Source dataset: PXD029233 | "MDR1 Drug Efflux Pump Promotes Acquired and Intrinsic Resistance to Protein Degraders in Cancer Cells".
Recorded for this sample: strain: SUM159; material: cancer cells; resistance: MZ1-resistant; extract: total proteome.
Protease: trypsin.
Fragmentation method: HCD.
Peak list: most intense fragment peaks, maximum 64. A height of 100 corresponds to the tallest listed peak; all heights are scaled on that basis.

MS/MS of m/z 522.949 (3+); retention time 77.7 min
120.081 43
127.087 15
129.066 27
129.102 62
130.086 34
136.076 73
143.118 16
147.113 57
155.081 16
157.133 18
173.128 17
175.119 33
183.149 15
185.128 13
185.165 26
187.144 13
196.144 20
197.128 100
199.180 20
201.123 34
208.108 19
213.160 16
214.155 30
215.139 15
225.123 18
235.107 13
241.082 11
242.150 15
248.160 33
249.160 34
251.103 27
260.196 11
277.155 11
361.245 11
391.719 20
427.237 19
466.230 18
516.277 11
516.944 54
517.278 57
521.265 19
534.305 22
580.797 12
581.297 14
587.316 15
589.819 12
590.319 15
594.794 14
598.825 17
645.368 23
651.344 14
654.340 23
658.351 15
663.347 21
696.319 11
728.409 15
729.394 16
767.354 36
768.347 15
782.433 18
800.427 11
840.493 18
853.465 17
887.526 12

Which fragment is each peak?
147.113: y1 +K, 248.160: y2 +T, 361.245: y3 +L, 645.368: y5 +FH, 782.433: y6 +H, 391.719: y6++, 853.465: y7 +A, 427.237: y7++, 534.305: y9++ +TL, 598.825: y10++ +E, 663.347: y11++ +E, 242.150: b2 +QI, 129.102: y1-H2O, 130.086: y1-NH3, 589.819: y10-H2O++, 654.340: y11-H2O++, 225.123: b2-NH3, 594.794: b10-H2O++, 214.155: a2, 516.944: parent-H2O+++, 120.081: F immonium, 517.278: parent-H2O+++ isotope, 590.319: y10-H2O++ isotope

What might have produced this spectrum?
QIEETLAHFHLTK
P(correct): 0.99

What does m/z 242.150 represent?
The peak at m/z 242.150 is b2: the first 2 residues (QI), charge 1+.